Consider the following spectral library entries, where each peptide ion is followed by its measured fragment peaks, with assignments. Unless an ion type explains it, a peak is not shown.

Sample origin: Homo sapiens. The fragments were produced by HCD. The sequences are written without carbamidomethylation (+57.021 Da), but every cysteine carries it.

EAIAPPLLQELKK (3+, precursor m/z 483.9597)
101.071[17%] <Q immonium>
102.055[59%] <a1>
129.102[100%] <y1-H2O>
130.087[32%] <y1-NH3>
147.113[47%] <y1>
173.092[26%] <a2>
183.077[15%] <b2-H2O>
201.088[16%] <b2>
275.208[11%] <y2>
296.161[27%] <b3-H2O>
308.197[8%] <internal PPL>
324.229[6%] <internal PLL>
388.293[7%] <y3>
533.337[91%] <y9^2+>
549.344[7%] <internal PPLLQ>
628.364[6%] <y5-NH3>
645.392[8%] <y5>
678.384[13%] <internal PPLLQE>
694.410[8%] <internal PLLQEL>
758.478[17%] <y6>
871.565[13%] <y7>
968.614[61%] <y8>
Chance of being right: 0.99

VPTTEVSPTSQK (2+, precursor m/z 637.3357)
129.103[14%] <y1-H2O>
130.087[6%] <y1-NH3>
147.113[6%] <y1>
169.134[26%] <a2>
171.113[11%] <internal PT-CO>
181.097[3%] <internal PT-H2O>
185.093[4%] <internal SP>
197.129[21%] <b2>
199.108[19%] <internal PT>
216.099[3%] <internal SQ>
231.097[3%] <internal TE>
258.144[3%] <y2-NH3>
282.145[6%] <internal PTT-H2O>
298.175[12%] <b3>
300.157[3%] <internal PTT>
362.202[5%] <y3>
381.214[3%] <b4-H2O>
399.225[3%] <b4>
429.197[13%] <internal PTTE>
479.743[3%] <y9-H2O^2+>
528.268[25%] <b5>
530.269[5%] <y10-H2O^2+>
560.304[42%] <y5>
578.798[10%] <y11-H2O^2+>
579.291[9%] <y11-NH3^2+>
587.803[100%] <y11^2+>
627.336[4%] <b6>
628.334[5%] <parent-H2O^2+>
628.829[11%] <parent-NH3^2+>
647.335[55%] <y6>
746.405[38%] <y7>
875.449[29%] <y8>
976.495[56%] <y9>
1060.527[4%] <y10-NH3>
1077.546[63%] <y10>
1174.596[16%] <y11>
Chance of being right: 0.99

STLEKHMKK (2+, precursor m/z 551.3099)
110.071[16%] <H immonium>
129.102[100%] <y1-H2O>
130.086[28%] <y1-NH3>
147.113[57%] <y1>
161.092[32%] <a2>
171.076[5%] <b2-H2O>
189.087[31%] <b2>
260.141[5%] <internal MK>
269.106[14%] <internal HM>
275.206[23%] <y2>
284.159[23%] <b3-H2O>
302.170[5%] <b3>
397.198[15%] <internal KHM>
406.246[14%] <y3>
431.216[8%] <b4>
448.260[7%] <y7-H2O^2+>
457.268[30%] <y7^2+>
478.252[21%] <b8^2+>
507.791[15%] <y8^2+>
525.293[13%] <y4-H2O>
542.309[34%] <parent-H2O^2+>
543.308[40%] <y4>
671.398[19%] <y5>
678.357[33%] <b6-H2O>
800.446[41%] <y6>
827.410[34%] <b7>
913.528[38%] <y7>
955.498[15%] <b8>
Chance of being right: 0.99

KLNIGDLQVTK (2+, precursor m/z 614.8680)
129.103[100%] <y1-H2O>
130.087[15%] <y1-NH3>
147.113[22%] <y1>
183.114[8%] <internal VT-H2O>
200.141[12%] <internal LN-CO>
201.124[12%] <internal VT>
214.192[2%] <a2>
224.176[12%] <b2-H2O>
225.161[5%] <b2-NH3>
228.135[25%] <internal LN>
229.118[5%] <internal DL>
230.151[14%] <y2-H2O>
242.150[10%] <internal LQ>
242.186[11%] <b2>
248.161[36%] <y2>
338.218[6%] <b3-H2O>
339.204[15%] <b3-NH3>
341.219[9%] <internal LNI>
347.230[17%] <y3>
356.230[5%] <b3>
400.184[4%] <internal NIGD>
414.198[5%] <internal GDLQ>
441.320[11%] <a4>
452.292[5%] <b4-NH3>
458.258[6%] <y4-NH3>
469.315[6%] <b4>
475.286[8%] <y4>
588.374[38%] <y5>
605.867[2%] <parent-H2O^2+>
623.353[2%] <b6-H2O>
641.364[19%] <b6>
703.400[5%] <y6>
754.454[11%] <b7>
760.421[49%] <y7>
865.486[6%] <b8-NH3>
873.503[24%] <y8>
882.510[19%] <b8>
964.545[2%] <b9-NH3>
970.521[10%] <y9-NH3>
981.576[10%] <b9>
987.549[49%] <y9>
1082.628[5%] <b10>
1100.630[29%] <y10>
Chance of being right: 0.99